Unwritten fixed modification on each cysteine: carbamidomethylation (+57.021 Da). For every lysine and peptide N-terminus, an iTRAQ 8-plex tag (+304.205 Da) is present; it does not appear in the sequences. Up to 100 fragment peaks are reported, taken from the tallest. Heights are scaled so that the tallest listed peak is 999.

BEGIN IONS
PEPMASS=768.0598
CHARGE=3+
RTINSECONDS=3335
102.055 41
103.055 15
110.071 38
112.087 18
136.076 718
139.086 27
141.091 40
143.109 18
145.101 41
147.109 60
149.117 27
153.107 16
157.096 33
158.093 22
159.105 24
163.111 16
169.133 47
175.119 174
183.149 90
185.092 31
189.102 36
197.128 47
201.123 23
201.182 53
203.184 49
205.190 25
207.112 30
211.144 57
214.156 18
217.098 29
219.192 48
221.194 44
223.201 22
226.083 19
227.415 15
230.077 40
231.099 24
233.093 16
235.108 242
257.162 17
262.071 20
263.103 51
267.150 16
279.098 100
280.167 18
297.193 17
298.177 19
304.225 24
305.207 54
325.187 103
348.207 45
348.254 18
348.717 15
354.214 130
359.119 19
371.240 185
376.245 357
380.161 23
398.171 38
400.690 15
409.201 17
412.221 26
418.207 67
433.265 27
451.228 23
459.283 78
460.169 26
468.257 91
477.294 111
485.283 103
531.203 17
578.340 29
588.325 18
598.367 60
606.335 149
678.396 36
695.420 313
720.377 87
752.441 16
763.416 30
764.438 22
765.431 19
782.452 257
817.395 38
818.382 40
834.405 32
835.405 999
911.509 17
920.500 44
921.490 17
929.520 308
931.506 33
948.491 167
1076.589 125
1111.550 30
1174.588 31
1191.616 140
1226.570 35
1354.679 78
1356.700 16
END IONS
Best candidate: ATENDIYN[Deamidated]FFSPLNPVR
Confidence: 99%
PTMs: deamidation on N8 | Monoisotopic mass: 2301.1584 Da | Error: -0.4 ppm
Ions assigned: 102.055 (E immonium); 112.087 (R-NH3 immonium); 136.076 (Y immonium); 157.096 (internal-SP-CO); 158.093 (y1-NH3+); 169.133 (internal-PV-CO); 175.119 (y1+); 183.149 (internal-PL-CO); 185.092 (internal-SP); 197.128 (internal-PV); 207.112 (internal-FS-CO); 211.144 (internal-PL); 217.098 (internal-FS-H2O); 230.077 (internal-ND); 231.099 (internal-TE); 235.108 (internal-FS); 257.162 (y2-NH3+); 263.103 (internal-N[Deamidated]F); 279.098 (internal-YN[Deamidated]); 280.167 (internal-SPL-H2O); 298.177 (internal-SPL); 325.187 (internal-PLN); 348.254 (a1+); 354.214 (y3-NH3+); 359.119 (internal-END); 371.240 (y3+); 412.221 (internal-SPLN); 459.283 (b2-H2O+); 460.169 (internal-TEND); 468.257 (y4-NH3+); 477.294 (b2+); 485.283 (y4+); 578.340 (a3+); 588.325 (b3-H2O+); 598.367 (y5+); 606.335 (b3+); 678.396 (y6-NH3+); 695.420 (y6+); 720.377 (b4+); 764.438 (y7-H2O+); 765.431 (y7-NH3+); 782.452 (y7+); 817.395 (b5-H2O+); 818.382 (b5-NH3+); 835.405 (b5+); 911.509 (y8-H2O+); 920.500 (a6+); 929.520 (y8+); 948.491 (b6+); 1076.589 (y9+); 1111.550 (b7+); 1174.588 (y10-NH3+); 1191.616 (y10+); 1354.679 (y11+)

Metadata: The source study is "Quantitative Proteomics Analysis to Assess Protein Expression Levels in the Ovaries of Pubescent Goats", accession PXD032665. The sample comes from Capra hircus. Experimental condition: strain: Anhui white goat; material: ovary; itraq mix: prepubertal and pubertal ovaries. Proteolysis was carried out with trypsin. The instrument used was Q Exactive HF.